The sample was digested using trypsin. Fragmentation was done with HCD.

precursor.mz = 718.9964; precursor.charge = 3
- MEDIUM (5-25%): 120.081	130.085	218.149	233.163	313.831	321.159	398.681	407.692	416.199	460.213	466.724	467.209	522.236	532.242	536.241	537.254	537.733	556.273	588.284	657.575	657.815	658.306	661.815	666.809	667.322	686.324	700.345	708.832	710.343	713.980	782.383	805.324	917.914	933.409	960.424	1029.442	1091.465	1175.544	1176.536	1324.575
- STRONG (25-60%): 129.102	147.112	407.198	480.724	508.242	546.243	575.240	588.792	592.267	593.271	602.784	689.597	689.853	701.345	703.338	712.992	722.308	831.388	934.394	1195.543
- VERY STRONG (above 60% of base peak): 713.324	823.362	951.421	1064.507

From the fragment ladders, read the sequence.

For precursor m/z 718.9964 and charge 3+: neutral mass 2153.967 Da.

From a start of water plus a proton (19.018), the y ions read from the C-terminal end:
y1 147.112: +128.094 = K
y2 218.149: +71.037 = A
y3 321.159: +103.010 = C
y5 536.241: +215.082 = a gap that could be N + T, or Q + S
y6 593.271: +57.030 = G
y7 722.308: +129.037 = E
y8 823.362: +101.054 = T
y9 951.421: +128.059 = Q
y10 1064.507: +113.086 = L/I
y11 1195.543: +131.036 = M
y12 1324.575: +129.032 = E
The last y ion falls 830.40 short of MH+, which corresponds to unidentified residues

b ladder from the N-terminus, baseline proton = 1.007:
b 460.213: +459.206 = unidentified residues
b 575.240: +115.027 = D
b 703.338: +128.098 = K
b 831.388: +128.050 = Q
b 960.424: +129.036 = E
b 1091.465: +131.041 = M

Combined: [gap 459.206]DKQEMLQTEG[gap 215.082]CAK. These steps give only the mass of each gap. L is written for L/I.

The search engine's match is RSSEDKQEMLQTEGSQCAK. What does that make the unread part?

459.206: RSSE, 459.208 by calculation
215.082: SQ, 215.091 by calculation
Peptide mass: 2153.968 Da (calculated).

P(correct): 99%
Annotated peaks:
129.102  y1-H2O
130.085  y1-NH3
147.112  y1
218.149  y2
321.159  y3
407.198  b7-H2O 2+
407.692  b7-NH3 2+
416.199  b7 2+
460.213  b4
467.209  y9-H2O 2+
480.724  b8 2+
536.241  y5
537.733  b9-NH3 2+
546.243  b9 2+
575.240  b5
593.271  y6
602.784  b10 2+
657.815  b11-H2O 2+
658.306  b11-NH3 2+
666.809  b11 2+
686.324  b6-NH3
703.338  b6
708.832  b12-NH3 2+
712.992  precursor-H2O 3+
713.324  precursor-NH3 3+
722.308  y7
823.362  y8
831.388  b7
917.914  b16 2+
933.409  y9-H2O
934.394  y9-NH3
951.421  y9
960.424  b8
1064.507  y10
1091.465  b9
1195.543  y11
1324.575  y12